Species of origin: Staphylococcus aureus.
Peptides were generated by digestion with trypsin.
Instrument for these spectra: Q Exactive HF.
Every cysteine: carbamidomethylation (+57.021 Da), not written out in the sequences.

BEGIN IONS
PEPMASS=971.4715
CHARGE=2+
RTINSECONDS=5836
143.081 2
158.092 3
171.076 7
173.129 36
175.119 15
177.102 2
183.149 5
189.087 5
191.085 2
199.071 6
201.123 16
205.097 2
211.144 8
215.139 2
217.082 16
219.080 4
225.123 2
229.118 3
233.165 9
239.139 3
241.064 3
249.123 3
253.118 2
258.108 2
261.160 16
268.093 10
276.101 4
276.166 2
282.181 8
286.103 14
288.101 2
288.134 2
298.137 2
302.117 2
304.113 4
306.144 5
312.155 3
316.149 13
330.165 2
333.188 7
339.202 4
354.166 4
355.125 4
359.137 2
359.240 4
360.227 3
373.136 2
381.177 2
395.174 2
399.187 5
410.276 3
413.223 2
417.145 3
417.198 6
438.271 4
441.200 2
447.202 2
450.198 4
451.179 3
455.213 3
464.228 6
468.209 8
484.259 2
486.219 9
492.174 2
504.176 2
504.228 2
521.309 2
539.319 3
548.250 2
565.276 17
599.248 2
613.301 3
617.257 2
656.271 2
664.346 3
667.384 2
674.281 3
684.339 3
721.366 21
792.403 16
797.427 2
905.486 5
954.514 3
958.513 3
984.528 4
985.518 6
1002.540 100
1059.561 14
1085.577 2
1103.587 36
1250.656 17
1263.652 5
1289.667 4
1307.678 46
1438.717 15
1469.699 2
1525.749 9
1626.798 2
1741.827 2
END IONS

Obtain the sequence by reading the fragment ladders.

Charge 2+ and m/z 971.4715 put the neutral mass of the precursor at 1940.928 Da.

Beginning at water plus a proton (19.018), read the y ions from the C-terminus:
y1 175.119: +156.101 = R
y2 276.166: +101.047 = T
y3 333.188: +57.022 = G
y4 464.228: +131.040 = M
y5 565.276: +101.048 = T
y6 664.346: +99.070 = V
y7 721.366: +57.020 = G
y8 792.403: +71.037 = A
y9 905.486: +113.083 = L/I
y10 1002.540: +97.054 = P
y11 1103.587: +101.047 = T
y12 1250.656: +147.069 = F
y13 1307.678: +57.022 = G
y14 1438.717: +131.039 = M
y15 1525.749: +87.032 = S
y16 1626.798: +101.049 = T
y17 1741.827: +115.029 = D
MH+ - last y ion: 200.11 = maybe L/I + S, or T + V; order not shown

b fragments, read from the N-terminus, starting with one proton (1.007):
b2 201.123: +200.116 = maybe L/I + S, or T + V; order not shown
b3 316.149: +115.026 = D
b4 417.198: +101.049 = T
b5 504.228: +87.030 = S

These singly charged ions give only part of the sequence: [200.116]DTSMGFTPLAGVTMGTR. Leu and Ile weigh the same, so both are written L.

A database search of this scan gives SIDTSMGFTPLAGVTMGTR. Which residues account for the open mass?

- SI: calculated 200.116, observed 200.116
Total: 1940.934 Da calculated, 1940.928 Da from the precursor.

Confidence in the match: secure, 99%
Fragment annotation: 158.092: y1-NH3; 171.076: int TS-H2O; 173.129: a2; 175.119: y1; 177.102: int GF-CO; 183.149: int PL-CO; 189.087: int TS; 191.085: int SM-CO; 199.071: int DT-H2O; 201.123: b2; 205.097: int GF; 211.144: int PL; 217.082: int DT; 219.080: int SM; 229.118: int ID; 249.123: int FT; 276.101: int SMG; 276.166: y2; 282.181: int PLA; 286.103: int DTS-H2O; 288.134: int GFT-H2O; 298.137: b3-H2O; 304.113: int DTS; 306.144: int GFT; 312.155: int IDT-H2O; 316.149: b3; 330.165: int IDT; 333.188: y3; 339.202: int PLAG; 399.187: b4-H2O; 417.198: b4; 438.271: int PLAGV; 447.202: y4-NH3; 464.228: y4; 486.219: b5-H2O; 504.228: b5; 539.319: int PLAGVT; 548.250: y5-NH3; 565.276: y5; 617.257: b6-H2O; 664.346: y6; 674.281: b7-H2O; 721.366: y7; 792.403: y8; 905.486: y9; 984.528: y10-H2O; 985.518: y10-NH3; 1002.540: y10; 1085.577: y11-H2O; 1103.587: y11; 1250.656: y12; 1289.667: y13-H2O; 1307.678: y13; 1438.717: y14; 1525.749: y15; 1626.798: y16; 1741.827: y17